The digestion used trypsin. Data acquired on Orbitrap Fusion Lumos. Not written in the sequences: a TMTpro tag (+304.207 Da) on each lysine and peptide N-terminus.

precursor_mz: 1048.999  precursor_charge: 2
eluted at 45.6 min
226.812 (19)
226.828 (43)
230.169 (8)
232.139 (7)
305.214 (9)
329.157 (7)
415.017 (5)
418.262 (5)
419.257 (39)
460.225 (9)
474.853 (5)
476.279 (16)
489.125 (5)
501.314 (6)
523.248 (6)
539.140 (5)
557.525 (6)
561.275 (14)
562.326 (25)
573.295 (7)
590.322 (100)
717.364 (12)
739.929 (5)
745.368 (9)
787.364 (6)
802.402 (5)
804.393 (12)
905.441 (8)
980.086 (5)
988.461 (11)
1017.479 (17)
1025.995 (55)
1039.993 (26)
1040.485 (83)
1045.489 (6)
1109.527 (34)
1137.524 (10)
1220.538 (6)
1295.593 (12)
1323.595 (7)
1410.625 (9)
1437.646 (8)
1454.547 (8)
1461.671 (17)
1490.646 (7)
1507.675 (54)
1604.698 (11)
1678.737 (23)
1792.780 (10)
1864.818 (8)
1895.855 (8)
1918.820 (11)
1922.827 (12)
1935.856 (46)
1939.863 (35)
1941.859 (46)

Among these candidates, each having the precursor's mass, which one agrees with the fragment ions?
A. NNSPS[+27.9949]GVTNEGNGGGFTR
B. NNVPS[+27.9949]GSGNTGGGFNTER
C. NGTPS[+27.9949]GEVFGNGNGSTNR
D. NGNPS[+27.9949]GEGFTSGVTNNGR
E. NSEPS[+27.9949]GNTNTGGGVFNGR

NGNPS[+27.9949]GEGFTSGVTNNGR, candidate D. The matched b and y ions number 2 for A, 2 for B, 3 for C, 18 for D and 3 for E.

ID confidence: 90%
Peaks accounted for: 232.139 (y2); 460.225 (y4); 561.275 (y5); 717.364 (y7); 804.393 (y8); 905.441 (y9); 1109.527 (y11); 1295.593 (y13); 1410.625 (y14); 1507.675 (y15); 1678.737 (y17); 419.257 (b1); 476.279 (b2); 590.322 (b3); 802.402 (b5); 988.461 (b7); 1045.489 (b8); 1437.646 (b12); 329.157 (y3-NH3); 787.364 (y8-NH3); 1490.646 (y15-NH3); 1604.698 (y16-NH3); 573.295 (b3-NH3); 562.326 (a3); 1039.993 (p-H2O^2+); 1040.485 (p-NH3^2+); 305.214 (whole tag)